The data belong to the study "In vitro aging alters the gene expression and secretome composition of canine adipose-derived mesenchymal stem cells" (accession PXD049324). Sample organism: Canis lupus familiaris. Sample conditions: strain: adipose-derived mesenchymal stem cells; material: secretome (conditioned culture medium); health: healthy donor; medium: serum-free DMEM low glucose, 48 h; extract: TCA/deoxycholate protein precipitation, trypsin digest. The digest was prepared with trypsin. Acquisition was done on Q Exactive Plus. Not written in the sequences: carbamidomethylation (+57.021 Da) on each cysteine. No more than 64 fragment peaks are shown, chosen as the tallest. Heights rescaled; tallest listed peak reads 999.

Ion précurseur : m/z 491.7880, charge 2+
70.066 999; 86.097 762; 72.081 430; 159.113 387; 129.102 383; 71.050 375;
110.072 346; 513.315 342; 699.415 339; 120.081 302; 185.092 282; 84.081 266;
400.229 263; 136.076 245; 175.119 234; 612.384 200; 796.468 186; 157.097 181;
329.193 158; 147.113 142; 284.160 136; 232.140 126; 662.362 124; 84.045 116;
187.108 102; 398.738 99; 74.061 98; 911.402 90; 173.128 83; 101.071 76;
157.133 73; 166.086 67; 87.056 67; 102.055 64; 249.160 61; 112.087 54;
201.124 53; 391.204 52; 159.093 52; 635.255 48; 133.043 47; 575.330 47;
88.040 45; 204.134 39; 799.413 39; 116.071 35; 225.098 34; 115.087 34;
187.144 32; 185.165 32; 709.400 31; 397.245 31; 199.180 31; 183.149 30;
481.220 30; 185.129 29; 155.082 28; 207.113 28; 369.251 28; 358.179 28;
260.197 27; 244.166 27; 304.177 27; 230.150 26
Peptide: SVPSVLAPGR (prob. 0.99)
PTMs: none
Formula: C43H75N13O13
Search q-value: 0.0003
Matched peaks:
- y1+ +R, 175.12
- y2+ +G, 232.14
- y3+ +P, 329.19
- y4+ +A, 400.23
- y5+ +L, 513.32
- y6+ +V, 612.38
- y7+ +S, 699.42
- y8+ +P, 796.47
- y8++, 398.74
- b2+ +SV, 187.11
- b3+ +P, 284.16
- a2+, 159.11
- int. PG, 155.08
- int. PS-CO, 157.10
- int. LA-CO, 157.13
- int. PS, 185.09
- int. LA, 185.13
- int. PSVL, 397.25
- imm(P), 70.07
- imm(V), 72.08
- imm(L/I), 86.10
- imm(R-NH3), 112.09